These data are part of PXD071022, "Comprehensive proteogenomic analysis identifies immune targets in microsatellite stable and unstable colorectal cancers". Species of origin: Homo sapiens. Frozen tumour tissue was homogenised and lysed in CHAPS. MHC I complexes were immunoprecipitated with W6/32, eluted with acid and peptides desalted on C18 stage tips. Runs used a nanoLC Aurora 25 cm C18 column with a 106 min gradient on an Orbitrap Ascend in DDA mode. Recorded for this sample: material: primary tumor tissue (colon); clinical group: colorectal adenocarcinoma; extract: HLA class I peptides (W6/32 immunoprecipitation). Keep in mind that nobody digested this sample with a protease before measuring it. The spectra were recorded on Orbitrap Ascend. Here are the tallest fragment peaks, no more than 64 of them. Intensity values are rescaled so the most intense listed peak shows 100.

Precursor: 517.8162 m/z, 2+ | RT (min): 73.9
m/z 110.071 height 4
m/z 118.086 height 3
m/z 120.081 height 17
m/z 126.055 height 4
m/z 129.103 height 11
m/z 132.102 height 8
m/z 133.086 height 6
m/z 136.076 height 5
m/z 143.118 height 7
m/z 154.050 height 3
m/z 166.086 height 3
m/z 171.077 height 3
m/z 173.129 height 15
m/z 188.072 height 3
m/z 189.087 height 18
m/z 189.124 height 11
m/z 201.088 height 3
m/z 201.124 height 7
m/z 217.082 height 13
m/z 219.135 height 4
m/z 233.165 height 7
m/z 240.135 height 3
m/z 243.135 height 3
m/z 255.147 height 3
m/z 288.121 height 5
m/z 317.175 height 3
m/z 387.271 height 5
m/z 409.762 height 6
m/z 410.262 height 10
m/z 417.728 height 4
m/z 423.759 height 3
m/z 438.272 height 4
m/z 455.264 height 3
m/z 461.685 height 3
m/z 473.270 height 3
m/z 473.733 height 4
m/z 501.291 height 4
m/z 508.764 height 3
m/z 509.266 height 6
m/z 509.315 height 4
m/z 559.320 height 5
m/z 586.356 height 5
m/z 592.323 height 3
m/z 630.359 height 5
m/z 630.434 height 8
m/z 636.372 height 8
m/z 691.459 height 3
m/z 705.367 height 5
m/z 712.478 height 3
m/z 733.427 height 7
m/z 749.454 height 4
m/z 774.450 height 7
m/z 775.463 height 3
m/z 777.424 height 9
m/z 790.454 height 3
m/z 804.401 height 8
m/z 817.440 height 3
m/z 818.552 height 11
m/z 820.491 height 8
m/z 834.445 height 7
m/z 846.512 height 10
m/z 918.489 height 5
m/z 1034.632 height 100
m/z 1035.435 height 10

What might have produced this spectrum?
SEKKIFIGL
Match confidence: 0.98

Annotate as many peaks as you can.
parent = 1034.632, a2 = 189.087, imm(F) = 120.081, b2 = 217.082, y7 = 818.552, y2 = 189.124, b7 = 846.512, y1 = 132.102, b6 = 733.427, b5 = 586.356, b4-H2O = 455.264, b4 = 473.270, b7 2+ = 423.759

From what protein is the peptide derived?
Prostate tumor-overexpressed gene 1 protein (PTOV1, Q86YD1), residues 370 to 378.

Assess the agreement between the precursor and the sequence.
The theoretical value, m/z 517.8159, yields a relative error of +0.6 ppm.

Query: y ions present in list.
y1, y2 and y7.

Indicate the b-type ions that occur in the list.
b2, b4, b5, b6 and b7.